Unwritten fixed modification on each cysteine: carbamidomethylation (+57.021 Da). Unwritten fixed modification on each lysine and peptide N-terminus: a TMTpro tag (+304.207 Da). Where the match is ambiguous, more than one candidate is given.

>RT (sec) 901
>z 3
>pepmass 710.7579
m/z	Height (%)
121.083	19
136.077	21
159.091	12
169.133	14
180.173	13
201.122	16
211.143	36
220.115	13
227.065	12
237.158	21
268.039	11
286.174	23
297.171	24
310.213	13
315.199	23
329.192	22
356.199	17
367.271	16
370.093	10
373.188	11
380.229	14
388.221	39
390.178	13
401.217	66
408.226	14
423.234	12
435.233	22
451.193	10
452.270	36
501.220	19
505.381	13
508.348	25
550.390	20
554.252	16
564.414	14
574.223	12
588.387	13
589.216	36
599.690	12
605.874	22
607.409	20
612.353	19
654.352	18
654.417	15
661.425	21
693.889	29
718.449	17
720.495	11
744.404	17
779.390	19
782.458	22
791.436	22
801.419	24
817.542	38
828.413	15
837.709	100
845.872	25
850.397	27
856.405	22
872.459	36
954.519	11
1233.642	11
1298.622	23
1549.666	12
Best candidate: YWFAATVAVPLVGK
P(correct): 0.99
Elemental formula: C92[13C]14H162N18[15N]4O23
Share of listed intensity explained: 15%
Bonds covered: 7 of 13
Source protein: Derlin-1 (DERL1, Q9BUN8)
Protein positions: 17-30
Taxon: Homo sapiens
Residues whose order the peaks leave open: Y1-W2, A5-V9, G13-K14
Peaks accounted for:
508.348 → y2 +GK
607.409 → y3 +V
720.495 → y4 +L
817.542 → y5 +P
654.352 → b2 +YW
801.419 → b3 +F
872.459 → b4 +A
136.077 → Y immonium
159.091 → W immonium

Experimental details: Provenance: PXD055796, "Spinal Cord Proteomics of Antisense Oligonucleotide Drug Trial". Sample species: Homo sapiens. Post-mortem spinal cord tissue from C9orf72 ALS patients treated with the antisense oligonucleotide BIIB078, untreated C9orf72 ALS cases and controls was profiled by global proteomics to assess target engagement and proteome changes. Samples were TMT-multiplexed in two batches, each fractionated offline by high-pH reversed-phase chromatography. Conditions of this sample: run type: fraction series; material: spinal cord tissue; extract: high-pH reversed-phase peptide fraction; fraction: 60. Digestion protease: trypsin. Acquisition details: instrument Orbitrap Astral, fragmentation HCD.